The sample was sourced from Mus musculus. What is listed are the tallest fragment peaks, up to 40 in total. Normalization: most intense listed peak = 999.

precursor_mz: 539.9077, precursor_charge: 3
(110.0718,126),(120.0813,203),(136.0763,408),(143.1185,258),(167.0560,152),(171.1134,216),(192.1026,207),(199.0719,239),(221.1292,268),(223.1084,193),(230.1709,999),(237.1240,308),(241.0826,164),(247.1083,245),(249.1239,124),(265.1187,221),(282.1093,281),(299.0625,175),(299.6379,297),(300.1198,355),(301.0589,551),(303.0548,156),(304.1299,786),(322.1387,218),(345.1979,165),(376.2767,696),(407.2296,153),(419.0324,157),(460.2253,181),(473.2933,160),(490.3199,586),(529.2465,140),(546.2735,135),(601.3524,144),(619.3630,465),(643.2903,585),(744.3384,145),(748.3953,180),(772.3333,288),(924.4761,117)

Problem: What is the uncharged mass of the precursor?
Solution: 1616.701 Da; that is (m/z − 1.00728) times 3.

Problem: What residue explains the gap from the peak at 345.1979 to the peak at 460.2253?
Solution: The gap comes to 115.0274. The residue that fits is aspartate (D), residue mass 115.0269.

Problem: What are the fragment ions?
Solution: 376.2767 -> y1, 490.3199 -> y2, 619.3630 -> y3, 345.1979 -> b1, 460.2253 -> b2, 473.2933 -> y2-NH3, 601.3524 -> y3-H2O, 529.2465 -> b3-H3PO4, 643.2903 -> b4-H3PO4, 772.3333 -> b5-H3PO4, 230.1709 -> tag ion

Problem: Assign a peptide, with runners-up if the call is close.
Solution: (tmt)-DDS(ph)NEEENK(tmt), probability 0.99

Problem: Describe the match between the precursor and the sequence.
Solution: The deviation from the calculated m/z of 539.9064 is +2.5 ppm.